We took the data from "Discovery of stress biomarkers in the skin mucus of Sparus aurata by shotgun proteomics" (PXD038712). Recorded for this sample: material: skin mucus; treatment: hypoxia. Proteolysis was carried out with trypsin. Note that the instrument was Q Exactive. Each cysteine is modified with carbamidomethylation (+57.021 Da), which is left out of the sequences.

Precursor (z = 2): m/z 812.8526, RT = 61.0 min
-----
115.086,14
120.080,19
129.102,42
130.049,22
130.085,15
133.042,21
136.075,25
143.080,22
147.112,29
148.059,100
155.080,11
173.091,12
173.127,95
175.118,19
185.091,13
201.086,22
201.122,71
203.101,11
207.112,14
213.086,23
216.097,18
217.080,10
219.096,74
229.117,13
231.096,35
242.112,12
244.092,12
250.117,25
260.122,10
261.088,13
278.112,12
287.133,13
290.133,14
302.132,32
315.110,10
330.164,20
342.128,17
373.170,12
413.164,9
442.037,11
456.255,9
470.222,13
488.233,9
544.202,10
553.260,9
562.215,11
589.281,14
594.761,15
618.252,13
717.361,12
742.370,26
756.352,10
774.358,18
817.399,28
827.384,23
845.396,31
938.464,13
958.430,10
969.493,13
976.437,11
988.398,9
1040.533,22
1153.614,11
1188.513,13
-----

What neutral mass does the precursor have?
Mass (neutral) 1623.691 Da, computed as (m/z − 1.00728) × 2.

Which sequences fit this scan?
1. TVESATGQAMETEAAE	0.99

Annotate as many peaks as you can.
m/z 148.059: y1
m/z 219.096: y2
m/z 290.133: y3
m/z 201.122: b2
m/z 330.164: b3
m/z 488.233: b5
m/z 589.281: b6
m/z 774.358: b8
m/z 845.396: b9
m/z 976.437: b10
m/z 130.049: y1-H2O
m/z 201.086: y2-H2O
m/z 470.222: b5-H2O
m/z 756.352: b8-H2O
m/z 827.384: b9-H2O
m/z 958.430: b10-H2O
m/z 1188.513: b12-H2O
m/z 173.127: a2
m/z 817.399: a9
m/z 115.086: int AA-CO
m/z 143.080: int AA
m/z 155.080: int AT-H2O
m/z 173.091: int AT
m/z 203.101: int ET-CO
m/z 213.086: int ET-H2O
m/z 217.080: int ES
m/z 229.117: int VE
m/z 231.096: int ET
m/z 242.112: int SAT-H2O
m/z 260.122: int SAT
m/z 261.088: int ME
m/z 287.133: int TGQ
m/z 302.132: int TEA
m/z 373.170: int TEAA